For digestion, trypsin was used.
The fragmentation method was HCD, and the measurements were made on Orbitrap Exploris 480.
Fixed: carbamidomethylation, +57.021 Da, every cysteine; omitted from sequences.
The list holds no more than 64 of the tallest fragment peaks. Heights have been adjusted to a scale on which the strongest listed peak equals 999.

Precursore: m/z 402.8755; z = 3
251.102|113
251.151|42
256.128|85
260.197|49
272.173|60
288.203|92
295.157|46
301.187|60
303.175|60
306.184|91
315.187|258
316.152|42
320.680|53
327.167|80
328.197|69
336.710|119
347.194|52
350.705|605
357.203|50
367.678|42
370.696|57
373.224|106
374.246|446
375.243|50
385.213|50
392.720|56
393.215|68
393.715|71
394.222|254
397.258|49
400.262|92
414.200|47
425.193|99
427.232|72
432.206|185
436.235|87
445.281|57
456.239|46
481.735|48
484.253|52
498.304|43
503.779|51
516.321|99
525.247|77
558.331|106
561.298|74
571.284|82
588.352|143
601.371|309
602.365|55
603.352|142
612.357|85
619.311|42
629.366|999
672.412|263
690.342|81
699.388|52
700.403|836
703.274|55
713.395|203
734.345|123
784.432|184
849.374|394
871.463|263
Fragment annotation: 260.20 -> y2 +LK, 397.26 -> y3 +H, 498.30 -> y4 +T, 713.40 -> y6 +TN, 357.20 -> y6++, 784.43 -> y7 +A, 392.72 -> y7++, 871.46 -> y8 +S, 436.24 -> y8++, 427.23 -> y8-H2O++
Possible peptides:
1. ATYSATNTHLK (90%)
Mods: none; Chemical formula: C52H83N15O18; Monoisotopic mass: 1205.6041 Da; Mass error: +0.5 ppm; Share of listed intensity explained: 12%; Bonds covered: 6 of 10; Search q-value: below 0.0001; Observed mass: 1205.605 Da; Order not shown by the fragments: A1-Y3, T6-N7, L10-K11
Likely interfering peptide: SASIDYSHAEK (3+), giving 347.19 -> y3, 484.25 -> y4, 571.28 -> y5, 734.35 -> y6, 849.37 -> y7